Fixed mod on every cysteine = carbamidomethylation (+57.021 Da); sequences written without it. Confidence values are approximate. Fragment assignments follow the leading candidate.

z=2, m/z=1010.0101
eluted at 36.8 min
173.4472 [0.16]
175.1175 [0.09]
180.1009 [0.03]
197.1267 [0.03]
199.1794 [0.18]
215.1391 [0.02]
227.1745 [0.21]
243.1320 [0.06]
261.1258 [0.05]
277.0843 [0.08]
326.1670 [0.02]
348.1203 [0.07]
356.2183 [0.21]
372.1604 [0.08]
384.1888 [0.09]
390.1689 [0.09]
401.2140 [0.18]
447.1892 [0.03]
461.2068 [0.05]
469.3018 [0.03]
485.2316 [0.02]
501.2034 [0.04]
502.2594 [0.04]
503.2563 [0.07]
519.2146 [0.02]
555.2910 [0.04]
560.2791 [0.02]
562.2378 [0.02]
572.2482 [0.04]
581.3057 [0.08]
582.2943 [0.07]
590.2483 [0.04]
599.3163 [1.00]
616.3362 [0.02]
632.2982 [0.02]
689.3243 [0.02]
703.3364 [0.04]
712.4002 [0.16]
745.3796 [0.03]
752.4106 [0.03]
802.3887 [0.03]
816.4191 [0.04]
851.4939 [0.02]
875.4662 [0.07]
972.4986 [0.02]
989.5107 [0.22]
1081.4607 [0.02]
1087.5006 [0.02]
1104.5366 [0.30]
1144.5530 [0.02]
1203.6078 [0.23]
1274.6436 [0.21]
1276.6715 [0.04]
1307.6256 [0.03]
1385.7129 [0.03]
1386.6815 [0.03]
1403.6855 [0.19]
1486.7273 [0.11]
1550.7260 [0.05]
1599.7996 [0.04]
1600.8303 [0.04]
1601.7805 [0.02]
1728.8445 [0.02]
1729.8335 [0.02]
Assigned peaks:
175.1175 y1 +R
401.2140 y3 +PE
502.2594 y4 +T
599.3163 y5 +P
712.4002 y6 +I
875.4662 y7 +Y
989.5107 y8 +N
1104.5366 y9 +D
1203.6078 y10 +V
1274.6436 y11 +A
1403.6855 y12 +E
1550.7260 y13 +M(ox)
227.1745 b2 +IL
356.2183 b3 +E
469.3018 b4 +L
616.3362 b5 +M(ox)
745.3796 b6 +E
816.4191 b7 +A
1144.5530 b10 +VDN
1307.6256 b11 +Y
384.1888 y3-NH3
485.2316 y4-NH3
581.3057 y5-H2O
582.2943 y5-NH3
1087.5006 y9-NH3
1486.7273 y13-CH4SO
1599.7996 y14-CH4SO
1728.8445 y15-CH4SO
851.4939 b8-CH4SO
1601.7805 b14-NH3
199.1794 a2
261.1258 internal-LM(ox)
277.0843 internal-M(ox)E
348.1203 internal-M(ox)EA
372.1604 internal-ELM(ox)-H2O
390.1689 internal-ELM(ox)
447.1892 internal-M(ox)EAV
461.2068 internal-LM(ox)EA
503.2563 internal-LELM(ox)
519.2146 internal-ELM(ox)E
1729.8335 y15-CH4SO 13C
First choice: ILELM(ox)EAVDNYIPTPER
Certainty: high
Not ruled out: nothing close
Modifications: oxidation on M5
Chemical formula: C89H143N21O30S
Calculated mass: 2018.0030 Da
Mass error: +1.3 ppm
Share of listed intensity explained: 85%
Cleavages seen: 14 of 16
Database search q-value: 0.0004
Protein match: Elongation factor Tu (tuf, Q8R603)
Location: 189-205
Organism: Fusobacterium nucleatum
Observed mass: 2018.006 Da

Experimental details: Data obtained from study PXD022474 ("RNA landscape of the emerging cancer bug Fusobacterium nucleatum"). Origin (species): Fusobacterium nucleatum subsp. nucleatum ATCC 23726. Experimental condition: strain: ATCC 23726. The peptides result from digestion with trypsin. Spectra were acquired by HCD fragmentation; the instrument was Orbitrap Fusion.